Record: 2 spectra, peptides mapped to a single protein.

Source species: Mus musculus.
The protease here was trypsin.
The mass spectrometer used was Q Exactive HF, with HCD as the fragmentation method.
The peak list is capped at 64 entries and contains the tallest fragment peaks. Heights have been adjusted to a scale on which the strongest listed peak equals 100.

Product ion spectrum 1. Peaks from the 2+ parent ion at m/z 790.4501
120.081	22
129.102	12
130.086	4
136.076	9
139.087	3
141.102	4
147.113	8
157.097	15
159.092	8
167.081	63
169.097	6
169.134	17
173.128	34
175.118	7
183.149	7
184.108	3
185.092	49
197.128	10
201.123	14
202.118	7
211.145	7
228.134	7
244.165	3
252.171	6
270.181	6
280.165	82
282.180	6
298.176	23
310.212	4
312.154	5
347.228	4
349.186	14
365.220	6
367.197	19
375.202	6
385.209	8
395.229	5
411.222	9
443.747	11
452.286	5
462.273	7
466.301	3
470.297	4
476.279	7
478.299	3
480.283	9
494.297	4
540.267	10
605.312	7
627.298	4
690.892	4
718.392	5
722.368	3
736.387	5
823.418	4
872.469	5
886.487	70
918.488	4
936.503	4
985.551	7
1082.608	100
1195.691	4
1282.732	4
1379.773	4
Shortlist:
  SLPSLPVPALEESLK	0.99
Assigned peaks: 147.113 [y1]; 347.228 [y3]; 605.312 [y5]; 718.392 [y6]; 886.487 [y8]; 443.747 [y8++]; 985.551 [y9]; 1082.608 [y10]; 1195.691 [y11]; 1282.732 [y12]; 1379.773 [y13]; 201.123 [b2]; 298.176 [b3]; 385.209 [b4]; 129.102 [y1-H2O]; 130.086 [y1-NH3]; 280.165 [b3-H2O]; 367.197 [b4-H2O]; 480.283 [b5-H2O]; 173.128 [a2]; 270.181 [a3]; 141.102 [internal-PA-CO]; 157.097 [internal-PS-CO]; 167.081 [internal-PS-H2O]; 169.097 [internal-PA]; 169.134 [internal-PV-CO]; 183.149 [internal-LP-CO]; 185.092 [internal-PS]; 197.128 [internal-PV]; 211.145 [internal-LP]; 282.180 [internal-PAL]; 310.212 [internal-LPV]; 365.220 [internal-PVPA]; 395.229 [internal-PSLP]; 411.222 [internal-PALE]; 478.299 [internal-PVPAL]; 494.297 [internal-PSLPV]; 540.267 [internal-PALEE]; 627.298 [internal-PALEES]

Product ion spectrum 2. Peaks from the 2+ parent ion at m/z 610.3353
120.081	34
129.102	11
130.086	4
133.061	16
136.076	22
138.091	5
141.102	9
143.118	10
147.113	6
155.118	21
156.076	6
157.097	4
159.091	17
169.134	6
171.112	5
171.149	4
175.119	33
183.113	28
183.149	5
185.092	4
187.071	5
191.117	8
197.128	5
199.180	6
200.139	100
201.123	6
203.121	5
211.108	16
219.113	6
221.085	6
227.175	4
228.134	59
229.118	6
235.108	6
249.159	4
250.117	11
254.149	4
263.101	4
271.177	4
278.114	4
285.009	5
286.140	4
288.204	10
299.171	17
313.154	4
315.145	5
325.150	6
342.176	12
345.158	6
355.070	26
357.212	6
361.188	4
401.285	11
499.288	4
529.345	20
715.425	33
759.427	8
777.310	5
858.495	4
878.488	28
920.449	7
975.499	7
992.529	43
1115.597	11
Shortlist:
  NLNYWQLLR	0.99
Assigned peaks: 175.119 [y1]; 288.204 [y2]; 401.285 [y3]; 529.345 [y4]; 715.425 [y5]; 878.488 [y6]; 992.529 [y7]; 228.134 [b2]; 342.176 [b3]; 271.177 [y2-NH3]; 975.499 [y7-NH3]; 211.108 [b2-NH3]; 325.150 [b3-NH3]; 200.139 [a2]; 199.180 [internal-LL-CO]; 227.175 [internal-LL]; 250.117 [internal-NY-CO]; 278.114 [internal-NY]; 315.145 [internal-WQ]; 136.076 [imm. Y]; 159.091 [imm. W]

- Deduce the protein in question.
  Peroxisomal carnitine O-octanoyltransferase (Crot, Q9DC50).

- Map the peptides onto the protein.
  SLPSLPVPALEESLK (19-33), NLNYWQLLR (132-140).

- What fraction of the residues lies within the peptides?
  The peptides cover 24 of the 612 residues, i.e. 4%.